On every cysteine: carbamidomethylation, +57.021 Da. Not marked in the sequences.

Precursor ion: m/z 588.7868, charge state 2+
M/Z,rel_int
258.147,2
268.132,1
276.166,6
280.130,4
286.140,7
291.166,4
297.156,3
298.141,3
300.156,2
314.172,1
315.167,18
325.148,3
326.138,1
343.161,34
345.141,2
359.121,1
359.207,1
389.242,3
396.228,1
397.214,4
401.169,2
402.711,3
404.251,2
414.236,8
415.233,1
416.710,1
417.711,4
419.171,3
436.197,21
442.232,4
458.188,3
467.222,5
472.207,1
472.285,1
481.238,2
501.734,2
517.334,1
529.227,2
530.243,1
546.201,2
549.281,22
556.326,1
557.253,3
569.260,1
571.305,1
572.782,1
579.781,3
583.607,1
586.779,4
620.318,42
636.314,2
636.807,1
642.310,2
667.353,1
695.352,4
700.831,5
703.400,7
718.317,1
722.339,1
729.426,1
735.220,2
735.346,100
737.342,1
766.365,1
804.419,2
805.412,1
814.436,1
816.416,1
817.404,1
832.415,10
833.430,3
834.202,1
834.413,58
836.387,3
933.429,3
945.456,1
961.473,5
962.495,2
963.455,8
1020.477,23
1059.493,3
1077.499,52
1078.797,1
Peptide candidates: {"VGGEVDALCTR": "99%"}
Mods: only the fixed ones; Error: -1.2 ppm; Matched intensity: 77%; Cleavages seen: 9 of 10; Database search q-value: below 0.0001; From protein: Uncharacterized protein (MXAN_3716, Q1D621); Residues: 51-61; Order not fixed by the main ion series: T10-R11
Marked peaks:
mz,ion
735.346,y6
834.413,y7
1077.499,y10
620.318,y5
343.161,b4
1020.477,y9
549.281,y4
436.197,y3
315.167,a4
963.455,y8
414.236,a5
286.140,int GEV
276.166,y2
442.232,b5
417.711,y7(2+)
1059.493,y10-18
579.781,parent-18(2+)
325.148,b4-18
419.171,y3-17
557.253,b6
401.169,int GEVD
300.156,int DAL
501.734,y9-18(2+)
718.317,y6-17
530.243,y10-18(2+)
268.132,int GEV-18

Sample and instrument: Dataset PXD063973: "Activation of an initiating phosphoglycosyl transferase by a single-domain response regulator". Material from Myxococcus xanthus DK 1622 was analysed. Recorded for this sample: strain: DK1622 background; material: cells. Peptides were produced with trypsin as the protease. Mass spectrometer: Orbitrap Exploris 480. Fragmentation method: HCD.